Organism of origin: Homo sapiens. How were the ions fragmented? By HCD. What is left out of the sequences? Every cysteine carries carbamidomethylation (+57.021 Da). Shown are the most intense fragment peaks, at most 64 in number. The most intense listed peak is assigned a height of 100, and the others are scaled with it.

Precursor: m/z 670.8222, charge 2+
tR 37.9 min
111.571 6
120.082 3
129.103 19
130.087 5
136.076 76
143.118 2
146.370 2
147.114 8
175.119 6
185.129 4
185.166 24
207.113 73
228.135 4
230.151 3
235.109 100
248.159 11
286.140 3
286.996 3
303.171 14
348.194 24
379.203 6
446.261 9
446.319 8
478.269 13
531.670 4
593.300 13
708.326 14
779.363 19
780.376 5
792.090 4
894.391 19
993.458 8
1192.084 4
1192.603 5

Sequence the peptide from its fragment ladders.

Precursor record: m/z 670.8222 | charge 2+ | neutral mass 1339.630 Da.

From the C-terminus, the y series, with water plus one proton (19.018) as its origin:
y1 147.114: +128.096 = K
y2 248.159: +101.045 = T
y3 379.203: +131.044 = M
y4 478.269: +99.066 = V
y5 593.300: +115.031 = D
y6 708.326: +115.026 = D
y7 779.363: +71.037 = A
y8 894.391: +115.028 = D
y9 993.458: +99.067 = V
From the final y ion to the whole peptide (MH+): 347.18 = residues not identified by this step

Starting from a proton (1.007), the b series reads from the N-terminus:
b2 235.109: +234.102 = a mass that would fit A + Y, or F + S, or H + P
b3 348.194: +113.085 = L/I

Result: [234.102 Da]LVDADDVMTK, incomplete where a mass is shown. Leu and Ile weigh the same, so both are written L.

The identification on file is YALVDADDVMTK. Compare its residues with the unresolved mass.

YA accounts for the 234.102 gap (calc. 234.100).
The whole peptide comes to 1339.633 Da, against 1339.630 measured.

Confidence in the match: almost certain, 99%
Fragment annotation:
m/z 129.103: y1-H2O
m/z 130.087: y1-NH3
m/z 136.076: immonium Y
m/z 147.114: y1
m/z 185.129: internal AL
m/z 207.113: a2
m/z 230.151: y2-H2O
m/z 235.109: b2
m/z 248.159: y2
m/z 286.140: internal VDA
m/z 348.194: b3
m/z 379.203: y3
m/z 478.269: y4
m/z 593.300: y5
m/z 708.326: y6
m/z 779.363: y7
m/z 894.391: y8
m/z 993.458: y9